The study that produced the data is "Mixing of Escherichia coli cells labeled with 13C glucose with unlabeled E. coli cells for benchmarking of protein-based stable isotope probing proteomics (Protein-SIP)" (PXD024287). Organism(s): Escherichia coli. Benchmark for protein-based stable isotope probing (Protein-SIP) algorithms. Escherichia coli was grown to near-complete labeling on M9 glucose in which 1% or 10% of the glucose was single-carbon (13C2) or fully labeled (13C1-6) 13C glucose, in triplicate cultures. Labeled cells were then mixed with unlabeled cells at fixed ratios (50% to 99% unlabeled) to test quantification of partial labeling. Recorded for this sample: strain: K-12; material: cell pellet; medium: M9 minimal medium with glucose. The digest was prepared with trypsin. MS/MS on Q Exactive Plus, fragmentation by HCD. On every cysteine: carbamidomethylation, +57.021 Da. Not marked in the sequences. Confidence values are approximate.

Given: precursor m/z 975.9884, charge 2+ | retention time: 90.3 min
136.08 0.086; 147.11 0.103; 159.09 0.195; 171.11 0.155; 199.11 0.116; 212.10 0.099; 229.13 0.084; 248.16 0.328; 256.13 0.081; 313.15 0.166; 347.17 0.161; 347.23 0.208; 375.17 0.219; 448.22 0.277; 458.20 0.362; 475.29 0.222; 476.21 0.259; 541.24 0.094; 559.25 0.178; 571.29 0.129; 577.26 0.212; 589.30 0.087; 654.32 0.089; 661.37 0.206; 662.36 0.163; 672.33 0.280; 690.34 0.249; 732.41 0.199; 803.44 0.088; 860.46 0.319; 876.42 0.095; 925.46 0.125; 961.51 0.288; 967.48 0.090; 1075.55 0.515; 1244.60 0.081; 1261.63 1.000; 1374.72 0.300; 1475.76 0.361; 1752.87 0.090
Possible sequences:
#1 TPGGYTIWNTGAAWQVTK: 99%
Elemental formula: C90H131N23O26; Error: -0.7 ppm; Bonds covered: 17 of 17; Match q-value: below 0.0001; Observed mass: 1949.962 Da; Order taken from the database: none
Interpreted peaks:
* 147.11 = y1
* 248.16 = y2
* 347.23 = y3
* 475.29 = y4
* 661.37 = y5
* 732.41 = y6
* 803.44 = y7
* 860.46 = y8
* 961.51 = y9
* 1075.55 = y10
* 1261.63 = y11
* 1374.72 = y12
* 1475.76 = y13
* 1752.87 = y16
* 925.46 = y17(2+)
* 199.11 = b2
* 256.13 = b3
* 313.15 = b4
* 476.21 = b5
* 577.26 = b6
* 690.34 = b7
* 876.42 = b8
* 1244.60 = y11-17
* 458.20 = b5-18
* 559.25 = b6-18
* 672.33 = b7-18
* 171.11 = a2
* 448.22 = a5
* 967.48 = precursor-17(2+)
* 212.10 = int(PGG)
* 375.17 = int(PGGY)
* 589.30 = int(PGGYTI)
* 136.08 = imm. Y
* 159.09 = imm. W